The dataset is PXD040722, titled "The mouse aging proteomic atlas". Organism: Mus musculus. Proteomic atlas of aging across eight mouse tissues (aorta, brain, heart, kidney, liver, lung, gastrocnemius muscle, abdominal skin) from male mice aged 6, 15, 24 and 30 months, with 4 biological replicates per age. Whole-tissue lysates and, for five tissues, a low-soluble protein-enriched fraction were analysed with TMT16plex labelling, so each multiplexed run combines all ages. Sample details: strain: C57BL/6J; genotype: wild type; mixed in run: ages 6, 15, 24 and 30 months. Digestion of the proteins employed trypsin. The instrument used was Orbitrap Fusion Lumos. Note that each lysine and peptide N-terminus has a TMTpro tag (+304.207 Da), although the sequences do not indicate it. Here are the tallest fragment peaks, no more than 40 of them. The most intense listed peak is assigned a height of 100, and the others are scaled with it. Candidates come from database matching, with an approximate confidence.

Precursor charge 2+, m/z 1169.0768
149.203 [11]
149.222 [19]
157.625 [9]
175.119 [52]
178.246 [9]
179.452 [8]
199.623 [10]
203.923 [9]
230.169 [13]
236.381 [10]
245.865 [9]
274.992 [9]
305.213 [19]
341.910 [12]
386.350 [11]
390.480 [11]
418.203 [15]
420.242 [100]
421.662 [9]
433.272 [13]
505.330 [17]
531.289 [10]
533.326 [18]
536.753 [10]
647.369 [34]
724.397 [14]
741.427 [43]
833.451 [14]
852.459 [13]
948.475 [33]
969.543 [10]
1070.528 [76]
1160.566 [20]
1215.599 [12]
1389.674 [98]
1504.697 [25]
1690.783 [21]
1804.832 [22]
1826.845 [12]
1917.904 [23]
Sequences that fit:
#1 DINWDSSQW[Dioxidation]QPLIQDR	high
Modified residues: dioxidation on W9
Molecular formula: C96[13C]7H154N26[15N]2O34
Precursor mass error: +1.4 ppm
Explained intensity: 75%
Cleavages seen: 9 of 15
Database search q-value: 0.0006
From protein: Regulator of nonsense transcripts 1 (Upf1, Q9EPU0)
Residues: 216-231
Protein's organism: Mus musculus
Observed mass: 2336.139 Da
Marked peaks:
m/z 420.242: b1
m/z 1389.674: y11
m/z 1070.528: y8-NH3
m/z 175.119: y1
m/z 741.427: y6
m/z 647.369: b3
m/z 948.475: b5
m/z 1504.697: y12
m/z 1917.904: y15
m/z 1804.832: y14
m/z 1690.783: y13
m/z 1160.566: p-NH3 2+
m/z 305.213: cleaved tag
m/z 533.326: b2
m/z 505.330: a2
m/z 418.203: y3
m/z 833.451: b4
m/z 724.397: y6-NH3
m/z 852.459: y7-NH3
m/z 531.289: y4